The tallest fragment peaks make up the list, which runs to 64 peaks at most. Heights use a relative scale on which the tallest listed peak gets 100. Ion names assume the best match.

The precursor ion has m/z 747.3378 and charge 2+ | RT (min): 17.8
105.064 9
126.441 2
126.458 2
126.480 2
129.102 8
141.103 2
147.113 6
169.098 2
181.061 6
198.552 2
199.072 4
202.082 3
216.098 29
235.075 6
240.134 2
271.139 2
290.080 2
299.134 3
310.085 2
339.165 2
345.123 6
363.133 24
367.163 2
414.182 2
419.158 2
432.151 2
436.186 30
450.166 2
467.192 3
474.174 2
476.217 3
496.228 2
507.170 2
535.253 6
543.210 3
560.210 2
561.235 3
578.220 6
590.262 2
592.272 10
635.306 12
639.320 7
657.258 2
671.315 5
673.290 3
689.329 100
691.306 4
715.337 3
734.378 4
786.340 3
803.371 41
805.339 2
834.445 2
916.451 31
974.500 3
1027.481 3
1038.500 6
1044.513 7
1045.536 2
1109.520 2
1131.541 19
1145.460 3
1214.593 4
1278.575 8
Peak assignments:
  147.113 y1 +K
  436.186 y3 +C[+57.0215]E
  535.253 y4 +V
  592.272 y5 +G
  689.329 y6 +P
  803.371 y7 +N
  916.451 y8 +I
  1044.513 y9 +Q
  1131.541 y10 +S
  1278.575 y11 +M[+15.9949]
  216.098 b2 +SQ
  363.133 b3 +M[+15.9949]
  450.166 b4 +S
  578.220 b5 +Q
  691.306 b6 +I
  805.339 b7 +N
  129.102 y1-H2O
  419.158 y3-NH3
  671.315 y6-H2O
  786.340 y7-NH3
  1027.481 y9-NH3
  199.072 b2-NH3
  299.134 b3-CH4SO
  345.123 b3-H2O
  432.151 b4-H2O
  560.210 b5-H2O
  673.290 b6-H2O
  715.337 p-CH4SO++
  235.075 internal M[+15.9949]S
  290.080 internal C[+57.0215]E
  414.182 internal PGVC[+57.0215]
  476.217 internal M[+15.9949]SQI
Candidate: SQM[+15.9949]SQINPGVC[+57.0215]EK
Confidence: high, 99%
Next best: n/a
PTMs: oxidation on M3 and carbamidomethylation on C11
Calculated monoisotopic mass: 1492.6650 Da
Precursor mass error: -2.7 ppm
Matched intensity: 79%
Backbone bonds with an ion: 10 of 12
Organism: Sordaria macrospora

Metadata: The origin of the sample is Sordaria macrospora. Recorded for this sample: strain: R19027 (wild type); genotype: wild type; genome: PRJNA391581; material: mycelium; time: 7 days; medium: BMM liquid medium; method: trypsin digestion, pH 8. The peptides come from proteins digested with trypsin.